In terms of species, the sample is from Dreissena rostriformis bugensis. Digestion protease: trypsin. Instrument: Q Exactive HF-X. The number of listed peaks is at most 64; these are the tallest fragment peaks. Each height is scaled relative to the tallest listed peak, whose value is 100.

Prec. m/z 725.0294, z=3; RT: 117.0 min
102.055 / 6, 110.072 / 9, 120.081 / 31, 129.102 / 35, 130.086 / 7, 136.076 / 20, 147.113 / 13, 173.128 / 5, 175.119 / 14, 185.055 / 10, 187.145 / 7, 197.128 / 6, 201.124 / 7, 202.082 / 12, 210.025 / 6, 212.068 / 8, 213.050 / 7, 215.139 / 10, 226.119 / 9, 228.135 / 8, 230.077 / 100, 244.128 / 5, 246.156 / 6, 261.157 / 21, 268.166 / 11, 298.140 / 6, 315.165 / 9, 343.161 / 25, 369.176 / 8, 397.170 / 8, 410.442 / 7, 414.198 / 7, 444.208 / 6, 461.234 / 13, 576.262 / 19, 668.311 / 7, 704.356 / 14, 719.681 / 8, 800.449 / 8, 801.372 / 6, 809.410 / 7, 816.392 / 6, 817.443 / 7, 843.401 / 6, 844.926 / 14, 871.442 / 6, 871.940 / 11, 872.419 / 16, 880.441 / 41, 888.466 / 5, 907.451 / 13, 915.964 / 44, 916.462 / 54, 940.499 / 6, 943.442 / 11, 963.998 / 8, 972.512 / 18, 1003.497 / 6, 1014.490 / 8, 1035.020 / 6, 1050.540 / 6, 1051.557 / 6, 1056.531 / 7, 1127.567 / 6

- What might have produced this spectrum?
  DNLAAALRDTEDALKDAENK
Certainty: 99%

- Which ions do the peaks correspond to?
  b2 (230.077), y17(2+) 13C (916.462), y17(2+) (915.964), y16(2+) (880.441), y1-18 (129.102), b3 (343.161), y2 (261.157), y5 (576.262), y18(2+) (972.512), y15(2+) (844.926), y6 (704.356), y1 (147.113), y17-17(2+) (907.451), y4 (461.234), a2 (202.082), y16-17(2+) (871.940), a3 (315.165), b2-18 (212.068), int(NL) (228.135), b4-17 (397.170), y18-17(2+) (963.998), b2-17 (213.050), y7 (817.443), y14(2+) (809.410), y1-17 (130.086), b4 (414.198), y8-17 (871.442), b9 (940.499), y9 (1003.497), immonium E (102.055), y4-17 (444.208), y2-17 (244.128), y8 (888.466)

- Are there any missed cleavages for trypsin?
  Missed cleavage count: 2; located after R8 and K15.